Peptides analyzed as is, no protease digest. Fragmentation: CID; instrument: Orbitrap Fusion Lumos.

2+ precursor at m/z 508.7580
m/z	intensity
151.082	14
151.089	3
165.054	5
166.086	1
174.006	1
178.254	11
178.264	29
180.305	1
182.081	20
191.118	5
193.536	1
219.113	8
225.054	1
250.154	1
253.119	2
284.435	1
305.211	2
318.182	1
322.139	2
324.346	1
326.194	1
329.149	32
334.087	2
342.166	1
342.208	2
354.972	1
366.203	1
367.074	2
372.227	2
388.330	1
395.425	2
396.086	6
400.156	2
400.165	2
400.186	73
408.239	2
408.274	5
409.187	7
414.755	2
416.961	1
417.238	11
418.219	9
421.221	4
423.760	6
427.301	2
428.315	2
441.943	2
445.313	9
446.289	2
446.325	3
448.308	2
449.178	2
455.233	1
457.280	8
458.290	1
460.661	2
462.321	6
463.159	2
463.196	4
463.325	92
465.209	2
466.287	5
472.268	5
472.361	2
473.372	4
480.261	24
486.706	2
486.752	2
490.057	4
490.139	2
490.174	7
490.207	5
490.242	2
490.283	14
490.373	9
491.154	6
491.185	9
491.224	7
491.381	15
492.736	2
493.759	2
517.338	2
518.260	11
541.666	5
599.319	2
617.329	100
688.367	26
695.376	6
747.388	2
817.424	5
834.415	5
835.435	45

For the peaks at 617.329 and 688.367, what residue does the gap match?
Measured gap 71.038 versus residue mass 71.037: a match to alanine (A).

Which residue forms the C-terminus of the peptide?
Tyrosine (Y)

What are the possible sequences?
YASPVVAFY
Estimated probability: 0.98

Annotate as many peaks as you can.
617.329  b6
400.186  y3
835.435  b8
329.149  y2
688.367  b7
182.081  y1
518.260  b5
219.113  AF internal
695.376  y6
817.424  b8-H2O
191.118  AF-CO internal
322.139  b3
599.319  b6-H2O
318.182  VAF internal

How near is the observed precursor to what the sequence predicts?
The computed m/z is 508.7580; the error is therefore 0.0 ppm.